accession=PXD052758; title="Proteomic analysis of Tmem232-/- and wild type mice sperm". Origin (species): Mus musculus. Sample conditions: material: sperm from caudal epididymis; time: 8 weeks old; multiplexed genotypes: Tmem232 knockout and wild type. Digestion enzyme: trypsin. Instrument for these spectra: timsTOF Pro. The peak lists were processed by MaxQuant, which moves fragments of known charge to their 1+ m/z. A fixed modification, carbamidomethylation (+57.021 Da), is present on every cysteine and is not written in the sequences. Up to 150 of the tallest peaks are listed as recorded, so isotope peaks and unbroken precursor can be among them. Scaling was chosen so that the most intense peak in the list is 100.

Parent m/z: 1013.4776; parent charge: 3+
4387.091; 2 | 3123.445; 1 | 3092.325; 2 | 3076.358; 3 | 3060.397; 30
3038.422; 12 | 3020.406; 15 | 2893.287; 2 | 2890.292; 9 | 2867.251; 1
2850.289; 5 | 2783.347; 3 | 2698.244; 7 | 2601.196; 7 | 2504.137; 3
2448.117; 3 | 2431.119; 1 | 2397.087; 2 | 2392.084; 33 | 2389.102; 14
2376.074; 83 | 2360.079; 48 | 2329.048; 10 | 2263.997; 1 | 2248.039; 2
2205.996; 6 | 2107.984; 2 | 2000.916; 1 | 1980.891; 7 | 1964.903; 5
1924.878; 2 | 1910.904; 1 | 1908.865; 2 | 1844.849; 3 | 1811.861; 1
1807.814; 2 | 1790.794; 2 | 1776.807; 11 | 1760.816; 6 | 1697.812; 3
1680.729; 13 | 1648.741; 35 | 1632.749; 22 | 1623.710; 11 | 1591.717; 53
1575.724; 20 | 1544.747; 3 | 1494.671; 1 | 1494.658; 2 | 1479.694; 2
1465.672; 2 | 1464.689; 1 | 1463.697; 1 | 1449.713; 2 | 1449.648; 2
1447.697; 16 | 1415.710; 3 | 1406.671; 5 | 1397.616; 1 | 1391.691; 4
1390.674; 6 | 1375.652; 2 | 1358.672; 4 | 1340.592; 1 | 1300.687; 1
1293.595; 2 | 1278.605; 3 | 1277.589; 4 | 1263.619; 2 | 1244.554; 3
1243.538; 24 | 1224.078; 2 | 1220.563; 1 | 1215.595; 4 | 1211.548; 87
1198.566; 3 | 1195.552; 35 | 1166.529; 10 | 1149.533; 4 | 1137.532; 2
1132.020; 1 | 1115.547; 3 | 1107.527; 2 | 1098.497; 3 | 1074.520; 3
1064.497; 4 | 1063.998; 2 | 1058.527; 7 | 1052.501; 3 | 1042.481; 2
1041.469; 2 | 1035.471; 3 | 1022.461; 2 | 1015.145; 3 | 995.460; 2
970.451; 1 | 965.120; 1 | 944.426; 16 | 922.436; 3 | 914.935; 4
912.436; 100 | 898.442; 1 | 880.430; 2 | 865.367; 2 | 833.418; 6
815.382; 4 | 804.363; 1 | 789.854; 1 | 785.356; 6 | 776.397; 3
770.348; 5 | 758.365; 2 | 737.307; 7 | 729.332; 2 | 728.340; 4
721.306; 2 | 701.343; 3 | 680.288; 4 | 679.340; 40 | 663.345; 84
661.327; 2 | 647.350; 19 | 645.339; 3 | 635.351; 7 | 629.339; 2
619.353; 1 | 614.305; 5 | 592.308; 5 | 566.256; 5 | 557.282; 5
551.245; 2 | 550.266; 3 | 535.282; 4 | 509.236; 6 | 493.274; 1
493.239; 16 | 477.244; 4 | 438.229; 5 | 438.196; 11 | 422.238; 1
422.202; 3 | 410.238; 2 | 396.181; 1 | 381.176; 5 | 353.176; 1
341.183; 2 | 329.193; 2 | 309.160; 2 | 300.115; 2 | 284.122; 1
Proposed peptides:
1. GLP[Oxidation]GPPGAP[Oxidation]GPQGFQGPPGEP[Oxidation]GEPGGSGPMGPR: 40%
2. GLP[Oxidation]GPPGAP[Oxidation]GPQGFQGPP[Oxidation]GEPGEPGGSGPMGPR: 30%
Observed mass: 3037.411 Da
Peak identities, taking the likeliest candidate: 284.122 = int PGE, 329.193 = y3, 341.183 = b4, 381.176 = int PPGE, 410.238 = a5, 422.202 = int P[Oxidation]GPPG, 438.229 = b5, 493.239 = int P[Oxidation]GPPGA, 535.282 = b6, 551.245 = int PPGEP[Oxidation]G, 557.282 = y5, 592.308 = b7, 614.305 = y6, 635.351 = a8, 645.339 = b8-H2O, 663.345 = b8, 701.343 = y7, 758.365 = y8, 776.397 = b9, 815.382 = y9, 833.418 = b10, 912.436 = y10, 1041.469 = y11, 1042.481 = y11 isotope, 1058.527 = b12, 1098.497 = y12, 1115.547 = b13, 1132.020 = y24++, 1211.548 = y13, 1224.078 = y26++, 1340.592 = y14, 1390.674 = b15, 1397.616 = y15, 1447.697 = b16, 1494.658 = y16, 1544.747 = b17, 1591.717 = y17, 1648.741 = y18, 1776.807 = y19, 1980.891 = y21, 2205.996 = y23, 2263.997 = b25-NH3, 2376.074 = y25, 2504.137 = y27, 2601.196 = y28, 2698.244 = y29, 2850.289 = y31-H2O, 3038.422 = p